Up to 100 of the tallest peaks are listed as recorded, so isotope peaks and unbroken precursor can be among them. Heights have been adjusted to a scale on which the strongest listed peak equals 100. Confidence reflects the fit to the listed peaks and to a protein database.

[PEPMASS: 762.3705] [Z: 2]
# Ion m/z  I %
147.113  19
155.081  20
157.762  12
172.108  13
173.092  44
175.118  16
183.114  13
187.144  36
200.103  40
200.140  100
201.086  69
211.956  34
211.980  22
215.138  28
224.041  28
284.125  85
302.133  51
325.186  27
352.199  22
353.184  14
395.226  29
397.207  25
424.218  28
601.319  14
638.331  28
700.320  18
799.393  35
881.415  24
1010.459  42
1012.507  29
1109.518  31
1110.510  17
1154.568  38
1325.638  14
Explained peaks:
284.125	b3-H2O
201.086	b2
302.133	b3
173.092	a2
1010.459	y9
187.144	int(TI-CO)
1109.518	y10
395.226	y3
215.138	int(TI)
638.331	y5
397.207	b4-H2O
881.415	y8
147.113	y1
Best match: AETIVEAGDGWTFK
Reliability: 0.99
Share of listed intensity explained: 48%
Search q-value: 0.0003
Source protein: Methionine aminopeptidase 2 (mapB, O34484)
Protein positions: 209-222
Protein's organism: Bacillus subtilis

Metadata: Sample from Bacillus subtilis subsp. subtilis str. 168. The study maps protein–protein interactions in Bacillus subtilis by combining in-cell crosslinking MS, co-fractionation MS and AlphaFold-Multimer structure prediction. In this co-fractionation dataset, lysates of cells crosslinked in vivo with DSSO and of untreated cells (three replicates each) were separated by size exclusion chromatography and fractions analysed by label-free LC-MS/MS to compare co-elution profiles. Recorded for this sample: strain: 168. Proteins were digested with trypsin. Instrument | Q Exactive.